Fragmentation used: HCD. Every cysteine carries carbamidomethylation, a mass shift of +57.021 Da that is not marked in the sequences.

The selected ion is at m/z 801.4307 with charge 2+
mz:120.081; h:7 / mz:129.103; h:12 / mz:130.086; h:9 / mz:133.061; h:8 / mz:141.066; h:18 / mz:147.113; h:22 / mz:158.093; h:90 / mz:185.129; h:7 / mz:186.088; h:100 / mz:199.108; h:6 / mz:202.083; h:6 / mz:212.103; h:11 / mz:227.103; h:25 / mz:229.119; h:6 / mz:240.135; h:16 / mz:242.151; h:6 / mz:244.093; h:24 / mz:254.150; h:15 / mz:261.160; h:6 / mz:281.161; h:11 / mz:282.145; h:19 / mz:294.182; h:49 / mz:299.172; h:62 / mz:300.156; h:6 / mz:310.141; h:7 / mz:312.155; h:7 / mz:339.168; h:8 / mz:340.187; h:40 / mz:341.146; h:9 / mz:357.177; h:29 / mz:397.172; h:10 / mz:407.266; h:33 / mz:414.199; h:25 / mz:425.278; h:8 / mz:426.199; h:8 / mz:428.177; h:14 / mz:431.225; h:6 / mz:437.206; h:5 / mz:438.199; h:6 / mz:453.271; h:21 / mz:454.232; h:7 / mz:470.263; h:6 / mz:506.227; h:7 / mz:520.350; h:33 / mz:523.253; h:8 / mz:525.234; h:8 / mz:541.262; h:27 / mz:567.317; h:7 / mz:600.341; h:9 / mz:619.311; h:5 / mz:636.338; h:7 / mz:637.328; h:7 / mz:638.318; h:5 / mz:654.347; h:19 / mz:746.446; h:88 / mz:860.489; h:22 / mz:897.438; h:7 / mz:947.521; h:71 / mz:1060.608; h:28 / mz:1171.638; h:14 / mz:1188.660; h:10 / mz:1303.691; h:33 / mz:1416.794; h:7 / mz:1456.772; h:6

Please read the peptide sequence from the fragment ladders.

The precursor appears at m/z 801.4307 with charge 2+; its neutral mass is 1600.847 Da.

Reading the y ions from the C-terminus, with water plus a proton (19.018) as the start:
y1 147.113: +128.095 = K
y2 294.182: +147.069 = F
y3 407.266: +113.084 = L/I
y4 520.350: +113.084 = L/I
y6 746.446: +226.096 = a gap (could be E + P, in either order)
y7 860.489: +114.043 = N
y8 947.521: +87.032 = S
y9 1060.608: +113.087 = L/I
y10 1188.660: +128.052 = Q
y11 1303.691: +115.031 = D
From the final y ion to the whole peptide (MH+): 298.16 = a gap, left open

Starting from a proton (1.007), the b series reads from the N-terminus:
b2 186.088: +185.081 = a gap (could be A + N, or G + Q, in either order)
b3 299.172: +113.084 = L/I
b4 414.199: +115.027 = D

Together the steps give <gap 185.081>LDQLSN<gap 226.096>LLFK, with each open stretch written as its mass. L is written for L/I.

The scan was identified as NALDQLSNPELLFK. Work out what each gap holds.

NA weighs 185.080, for the gap of 185.081.
PE weighs 226.095, for the gap of 226.096.
Its calculated mass is 1600.846 Da, and the precursor gives 1600.847.

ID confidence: confident, 99%
Ion assignments: 186.088 (b2) | 158.093 (a2) | 746.446 (y6) | 947.521 (y8) | 299.172 (b3) | 294.182 (y2) | 340.187 (int PEL) | 407.266 (y3) | 520.350 (y4) | 1303.691 (y11) | 357.177 (int LDQ) | 1060.608 (y9) | 227.103 (int PE) | 414.199 (b4) | 244.093 (int DQ) | 147.113 (y1) | 860.489 (y7) | 453.271 (int PELL) | 282.145 (b3-NH3) | 428.177 (int SNPE) | 1171.638 (y10-NH3) | 129.103 (y1-H2O) | 281.161 (b3-H2O) | 212.103 (int NP) | 1188.660 (y10) | 397.172 (b4-NH3) | 130.086 (y1-NH3) | 600.341 (int PELLF) | 341.146 (int NPE) | 525.234 (b5-NH3) | 185.129 (int AL) | 637.328 (b6-H2O) | 454.232 (int NPEL) | 120.081 (immonium F) | 229.119 (int LD) | 199.108 (int PE-CO) | 300.156 (int ALD) | 242.151 (int QL) | 261.160 (int LF) | 202.083 (int SN) | 470.263 (int LDQL) | 638.318 (b6-NH3)